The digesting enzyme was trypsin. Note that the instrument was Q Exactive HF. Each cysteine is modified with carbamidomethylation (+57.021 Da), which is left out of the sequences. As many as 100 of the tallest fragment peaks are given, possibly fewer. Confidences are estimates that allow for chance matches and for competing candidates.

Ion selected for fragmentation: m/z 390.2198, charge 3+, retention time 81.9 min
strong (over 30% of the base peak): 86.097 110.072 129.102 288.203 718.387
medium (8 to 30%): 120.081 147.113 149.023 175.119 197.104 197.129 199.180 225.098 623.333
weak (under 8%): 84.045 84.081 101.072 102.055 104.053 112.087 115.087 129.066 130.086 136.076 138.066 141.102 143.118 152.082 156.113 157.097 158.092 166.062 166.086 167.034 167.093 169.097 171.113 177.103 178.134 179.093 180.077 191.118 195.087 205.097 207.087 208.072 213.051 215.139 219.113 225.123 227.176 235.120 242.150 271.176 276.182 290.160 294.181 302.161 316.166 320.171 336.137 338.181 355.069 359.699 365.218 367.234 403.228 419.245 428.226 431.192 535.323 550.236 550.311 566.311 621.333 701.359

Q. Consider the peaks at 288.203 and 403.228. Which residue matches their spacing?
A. The gap comes to 115.025. The residue that fits is aspartate (D), residue mass 115.027.

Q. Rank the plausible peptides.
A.
1. LLSHPAFDLR (very high)

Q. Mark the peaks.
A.
86.097 → L/I immonium
110.072 → H immonium
112.087 → R-NH3 immonium
120.081 → F immonium
141.102 → internal-PA-CO
158.092 → y1-NH3+
169.097 → internal-PA
175.119 → y1+
191.118 → internal-AF-CO
197.104 → internal-SH-CO
199.180 → a2+
207.087 → internal-SH-H2O
219.113 → internal-AF
225.098 → internal-SH
227.176 → b2+
235.120 → internal-HP
271.176 → y2-NH3+
288.203 → y2+
316.166 → internal-PAF
320.171 → internal-LSH-H2O
338.181 → internal-LSH
359.699 → y6++
403.228 → y3+
428.226 → y7++
431.192 → internal-PAFD
621.333 → y5+
701.359 → y6-NH3+
718.387 → y6+